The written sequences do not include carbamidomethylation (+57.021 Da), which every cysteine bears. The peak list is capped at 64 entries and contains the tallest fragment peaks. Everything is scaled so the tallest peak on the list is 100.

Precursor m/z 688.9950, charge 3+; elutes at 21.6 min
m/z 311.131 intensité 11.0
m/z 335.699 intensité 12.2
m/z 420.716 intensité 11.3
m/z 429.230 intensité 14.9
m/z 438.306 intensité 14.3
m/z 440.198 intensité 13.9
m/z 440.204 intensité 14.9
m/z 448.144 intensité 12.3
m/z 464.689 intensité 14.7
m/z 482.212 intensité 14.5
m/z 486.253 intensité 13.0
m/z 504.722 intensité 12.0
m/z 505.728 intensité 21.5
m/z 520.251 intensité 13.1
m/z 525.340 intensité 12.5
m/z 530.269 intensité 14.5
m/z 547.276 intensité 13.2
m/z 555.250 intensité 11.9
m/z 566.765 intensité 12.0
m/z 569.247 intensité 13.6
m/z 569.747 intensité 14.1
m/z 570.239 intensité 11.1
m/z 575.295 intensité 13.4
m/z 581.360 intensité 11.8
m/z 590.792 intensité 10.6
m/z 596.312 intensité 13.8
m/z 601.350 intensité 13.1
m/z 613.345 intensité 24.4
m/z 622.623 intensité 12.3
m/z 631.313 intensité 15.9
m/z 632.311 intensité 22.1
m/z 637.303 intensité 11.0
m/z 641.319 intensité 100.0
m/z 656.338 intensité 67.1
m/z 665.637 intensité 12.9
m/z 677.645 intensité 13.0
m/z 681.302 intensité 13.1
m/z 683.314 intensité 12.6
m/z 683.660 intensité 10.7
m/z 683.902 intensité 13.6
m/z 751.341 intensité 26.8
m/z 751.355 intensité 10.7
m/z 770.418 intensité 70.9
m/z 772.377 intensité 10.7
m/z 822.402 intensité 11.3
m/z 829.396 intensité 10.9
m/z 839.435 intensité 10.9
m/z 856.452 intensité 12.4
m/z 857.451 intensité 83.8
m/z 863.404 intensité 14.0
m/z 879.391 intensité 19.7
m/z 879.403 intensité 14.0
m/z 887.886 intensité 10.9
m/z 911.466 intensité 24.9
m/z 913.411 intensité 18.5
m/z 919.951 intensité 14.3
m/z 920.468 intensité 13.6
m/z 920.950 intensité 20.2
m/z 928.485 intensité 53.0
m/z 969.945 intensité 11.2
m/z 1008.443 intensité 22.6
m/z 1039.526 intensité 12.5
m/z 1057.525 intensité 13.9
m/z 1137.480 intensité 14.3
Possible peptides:
1. KLS[+79.9663]DINQEEASGTSLHQK (confidence 0.99)
PTMs: phosphorylation on S3
Calculated mass: 2063.9525 Da
Matched intensity: 45%
Bond coverage: 7 of 17
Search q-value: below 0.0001
Source protein: Beta-alanine-activating enzyme (AASDH, Q4L235)
Observed mass: 2063.963 Da
Fragment assignments: 420.72 -> y8-17(2+) | 429.23 -> y8(2+) | 440.20 -> b7(2+) | 504.72 -> b8(2+) | 520.25 -> b9-98(2+) | 569.25 -> b9(2+) | 569.75 -> b9(2+) iso1 | 637.30 -> b5 | 656.34 -> precursor-98(3+) | 683.31 -> precursor-17(3+) | 751.34 -> b6 | 770.42 -> y7 | 839.44 -> y8-18 | 857.45 -> y8 | 863.40 -> y16-98(2+) | 879.40 -> b7 | 911.47 -> y9-17 | 919.95 -> y17-98(2+) | 928.49 -> y9 | 1008.44 -> b8 | 1057.53 -> y10 | 1137.48 -> b9

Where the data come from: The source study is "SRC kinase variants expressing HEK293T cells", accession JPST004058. This sample is of Homo sapiens origin. Digested with trypsin.